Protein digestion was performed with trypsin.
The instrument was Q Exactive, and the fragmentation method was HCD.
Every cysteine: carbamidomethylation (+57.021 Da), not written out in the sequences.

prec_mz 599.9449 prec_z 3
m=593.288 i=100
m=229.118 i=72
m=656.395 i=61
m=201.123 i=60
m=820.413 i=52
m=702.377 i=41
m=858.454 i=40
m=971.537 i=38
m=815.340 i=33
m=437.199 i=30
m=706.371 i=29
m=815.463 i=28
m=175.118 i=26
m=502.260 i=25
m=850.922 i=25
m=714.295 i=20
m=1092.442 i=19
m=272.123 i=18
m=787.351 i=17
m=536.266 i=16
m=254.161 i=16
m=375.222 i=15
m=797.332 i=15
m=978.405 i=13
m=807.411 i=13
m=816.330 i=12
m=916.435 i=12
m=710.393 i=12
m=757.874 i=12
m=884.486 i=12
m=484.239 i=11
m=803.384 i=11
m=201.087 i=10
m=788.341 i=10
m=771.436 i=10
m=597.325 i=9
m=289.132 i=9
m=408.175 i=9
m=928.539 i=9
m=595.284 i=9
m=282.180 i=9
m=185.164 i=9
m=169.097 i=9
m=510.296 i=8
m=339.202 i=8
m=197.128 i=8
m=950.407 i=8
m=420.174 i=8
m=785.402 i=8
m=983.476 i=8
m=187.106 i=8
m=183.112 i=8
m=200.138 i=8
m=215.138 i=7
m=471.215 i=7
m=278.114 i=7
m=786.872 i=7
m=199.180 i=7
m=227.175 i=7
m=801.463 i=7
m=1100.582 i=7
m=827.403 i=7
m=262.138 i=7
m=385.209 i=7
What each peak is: 593.288 y5; 820.413 y7; 815.340 b7; 437.199 y3; 706.371 y6; 175.118 y1; 714.295 b6; 1092.442 b9; 787.351 a7; 536.266 y4; 254.161 b2; 797.332 b7-H2O; 978.405 b8; 803.384 y7-NH3; 289.132 y2-NH3; 408.175 b7(2+); 950.407 a8; 420.174 y3-NH3; 983.476 y8; 471.215 b4
Peptide call: RPGCENTYNLGVMMR - confident
Precursor error: +0.5 ppm | Share of listed intensity explained: 38% | Order taken from the database: R1-P2, G3-C4, E5-N6